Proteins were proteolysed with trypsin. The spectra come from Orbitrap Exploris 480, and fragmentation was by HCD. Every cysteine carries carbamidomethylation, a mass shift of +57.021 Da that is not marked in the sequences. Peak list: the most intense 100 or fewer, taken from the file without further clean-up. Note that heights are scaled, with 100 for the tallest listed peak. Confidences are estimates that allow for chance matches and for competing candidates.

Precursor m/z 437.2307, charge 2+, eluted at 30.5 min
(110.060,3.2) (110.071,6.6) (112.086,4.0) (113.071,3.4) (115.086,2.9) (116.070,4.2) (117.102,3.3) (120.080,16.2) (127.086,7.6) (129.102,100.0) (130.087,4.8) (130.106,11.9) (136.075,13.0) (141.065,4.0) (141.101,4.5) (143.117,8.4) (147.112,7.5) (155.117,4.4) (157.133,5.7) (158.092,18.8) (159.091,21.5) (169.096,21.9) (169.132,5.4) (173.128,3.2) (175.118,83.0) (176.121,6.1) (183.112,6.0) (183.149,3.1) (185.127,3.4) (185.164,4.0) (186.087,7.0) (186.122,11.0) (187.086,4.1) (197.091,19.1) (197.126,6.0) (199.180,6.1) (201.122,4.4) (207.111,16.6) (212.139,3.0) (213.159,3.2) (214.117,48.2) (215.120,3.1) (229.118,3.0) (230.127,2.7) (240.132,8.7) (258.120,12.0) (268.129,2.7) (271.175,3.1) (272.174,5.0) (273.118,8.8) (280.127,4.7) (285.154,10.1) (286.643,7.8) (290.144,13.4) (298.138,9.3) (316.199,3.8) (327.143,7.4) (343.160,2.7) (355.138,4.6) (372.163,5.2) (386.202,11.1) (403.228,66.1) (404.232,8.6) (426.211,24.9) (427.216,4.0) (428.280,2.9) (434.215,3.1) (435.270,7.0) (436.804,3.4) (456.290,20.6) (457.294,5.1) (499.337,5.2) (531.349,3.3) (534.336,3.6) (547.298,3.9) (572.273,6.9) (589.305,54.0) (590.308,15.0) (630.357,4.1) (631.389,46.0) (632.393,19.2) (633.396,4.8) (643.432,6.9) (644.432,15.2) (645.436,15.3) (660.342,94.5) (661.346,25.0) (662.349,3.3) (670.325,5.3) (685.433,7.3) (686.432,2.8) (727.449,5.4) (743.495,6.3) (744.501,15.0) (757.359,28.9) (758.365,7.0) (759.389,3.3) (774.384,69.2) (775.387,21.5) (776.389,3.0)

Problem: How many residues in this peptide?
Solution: The peptide has 7 residues.

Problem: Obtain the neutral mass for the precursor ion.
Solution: 872.447 Da; that is (m/z − 1.00728) times 2.

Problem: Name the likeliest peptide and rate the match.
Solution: VNAWLDR
Confidence: confident, 99%

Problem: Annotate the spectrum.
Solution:
m/z 660.342: y(5)
m/z 175.118: y(1)
m/z 774.384: y(6)
m/z 403.228: y(3)
m/z 589.305: y(4)
m/z 214.117: b(2)
m/z 757.359: y(6)-NH3
m/z 661.346: y(5) isotope
m/z 159.091: W immonium
m/z 775.387: y(6) isotope
m/z 197.091: b(2)-NH3
m/z 158.092: y(1)-NH3
m/z 590.308: y(4) isotope
m/z 290.144: y(2)
m/z 258.120: internal AW
m/z 386.202: y(3)-NH3
m/z 186.122: a(2)
m/z 285.154: b(3)
m/z 273.118: y(2)-NH3
m/z 404.232: y(3) isotope
m/z 286.643: y(4)-NH3++
m/z 758.365: y(6)-NH3 isotope
m/z 186.087: internal NA
m/z 176.121: y(1) isotope
m/z 372.163: internal NAW
m/z 201.122: internal LD-CO
m/z 112.086: R-NH3 immonium
m/z 662.349: y(5) 2nd isotope
m/z 215.120: b(2) isotope
m/z 229.118: internal LD
m/z 776.389: y(6) 2nd isotope
m/z 268.129: b(3)-NH3
m/z 230.127: internal AW-CO